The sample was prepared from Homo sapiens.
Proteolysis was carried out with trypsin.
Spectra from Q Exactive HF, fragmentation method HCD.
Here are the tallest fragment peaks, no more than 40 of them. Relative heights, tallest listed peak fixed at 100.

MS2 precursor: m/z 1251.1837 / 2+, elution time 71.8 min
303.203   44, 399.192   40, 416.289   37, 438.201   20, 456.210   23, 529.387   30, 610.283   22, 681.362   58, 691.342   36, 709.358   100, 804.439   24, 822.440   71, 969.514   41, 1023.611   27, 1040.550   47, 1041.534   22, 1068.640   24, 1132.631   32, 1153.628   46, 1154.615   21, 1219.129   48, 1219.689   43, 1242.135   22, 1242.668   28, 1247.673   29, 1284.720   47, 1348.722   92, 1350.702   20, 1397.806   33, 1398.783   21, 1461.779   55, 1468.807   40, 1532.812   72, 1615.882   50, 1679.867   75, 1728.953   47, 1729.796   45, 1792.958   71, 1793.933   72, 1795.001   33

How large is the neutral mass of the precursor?
It is 2500.353 Da, since (m/z − 1.00728) × 2 gives that value.

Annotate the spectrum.
  303.203 y3
  416.289 y4
  1132.631 y11
  1247.673 y12
  1348.722 y13
  1461.779 y14
  1532.812 y15
  1792.958 y17
  399.192 b4
  456.210 b5
  610.283 b7
  709.358 b8
  822.440 b9
  969.514 b10
  1040.550 b11
  1153.628 b12
  1068.640 y11-CH4SO
  1284.720 y13-CH4SO
  1397.806 y14-CH4SO
  438.201 b5-H2O
  691.342 b8-H2O
  804.439 b9-H2O
  681.362 a8
  1242.668 precursor-NH3²⁺

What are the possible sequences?
PATEGPGVLFAITDSAQAM(+15.99)VLLGVK - secure, 99%

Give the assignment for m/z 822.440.
Ion b9 is the peak at m/z 822.440: the first 9 residues (PATEGPGVL), charge 1+.

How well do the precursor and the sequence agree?
The deviation from the calculated m/z of 1251.1696 is +11.2 ppm.